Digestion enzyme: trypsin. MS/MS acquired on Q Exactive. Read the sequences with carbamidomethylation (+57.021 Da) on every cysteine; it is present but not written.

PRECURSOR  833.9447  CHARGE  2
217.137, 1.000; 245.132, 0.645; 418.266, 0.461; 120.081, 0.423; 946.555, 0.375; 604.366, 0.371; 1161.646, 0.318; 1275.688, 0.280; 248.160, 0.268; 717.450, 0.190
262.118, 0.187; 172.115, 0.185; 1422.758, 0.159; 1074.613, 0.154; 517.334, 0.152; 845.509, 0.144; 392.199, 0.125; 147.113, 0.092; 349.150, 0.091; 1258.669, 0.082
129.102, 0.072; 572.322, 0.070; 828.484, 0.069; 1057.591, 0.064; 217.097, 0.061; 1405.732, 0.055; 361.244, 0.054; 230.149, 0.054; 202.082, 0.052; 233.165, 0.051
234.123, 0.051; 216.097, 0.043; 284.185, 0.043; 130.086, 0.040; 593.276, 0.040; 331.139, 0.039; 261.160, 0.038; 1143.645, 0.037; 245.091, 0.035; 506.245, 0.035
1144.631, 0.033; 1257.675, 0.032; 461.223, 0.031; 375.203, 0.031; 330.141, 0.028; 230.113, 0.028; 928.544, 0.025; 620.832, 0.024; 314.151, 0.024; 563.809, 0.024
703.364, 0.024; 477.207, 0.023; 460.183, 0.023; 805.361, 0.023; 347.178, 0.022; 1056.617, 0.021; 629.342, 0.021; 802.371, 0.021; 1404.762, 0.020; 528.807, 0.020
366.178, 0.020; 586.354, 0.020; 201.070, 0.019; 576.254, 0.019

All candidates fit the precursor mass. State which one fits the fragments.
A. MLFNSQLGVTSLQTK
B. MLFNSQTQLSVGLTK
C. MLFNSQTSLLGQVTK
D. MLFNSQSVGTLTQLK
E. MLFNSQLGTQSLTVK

Choice B, MLFNSQTQLSVGLTK. The matched b and y ions number 11 for A, 17 for B, 12 for C, 10 for D and 10 for E.

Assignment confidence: 0.99
Annotation: y1 at 147.11; y2 at 248.16; y3 at 361.24; y4 at 418.27; y5 at 517.33; y6 at 604.37; y7 at 717.45; y8 at 845.51; y9 at 946.56; y10 at 1074.61; y11 at 1161.65; y12 at 1275.69; y13 at 1422.76; b2 at 245.13; b3 at 392.20; b4 at 506.25; b5 at 593.28; y1-H2O at 129.10; y1-NH3 at 130.09; y2-H2O at 230.15; y6-H2O at 586.35; y8-NH3 at 828.48; y9-H2O at 928.54; y10-NH3 at 1057.59; y10-H2O^2 at 528.81; y11-H2O at 1143.65; y11-H2O^2 at 572.32; y12-H2O at 1257.68; y12-NH3 at 1258.67; y12-H2O^2 at 629.34; y13-NH3 at 1405.73; y13-NH3^2 at 703.36; b7-NH3 at 805.36; a2 at 217.14; NS internal at 202.08; SQ internal at 216.10; QT internal at 230.11; LF-CO internal at 233.17; FN-CO internal at 234.12; LF internal at 261.16; FN internal at 262.12; NSQ internal at 330.14; FNS-H2O internal at 331.14; FNS internal at 349.15; LFN internal at 375.20; FNSQ internal at 477.21; imm F at 120.08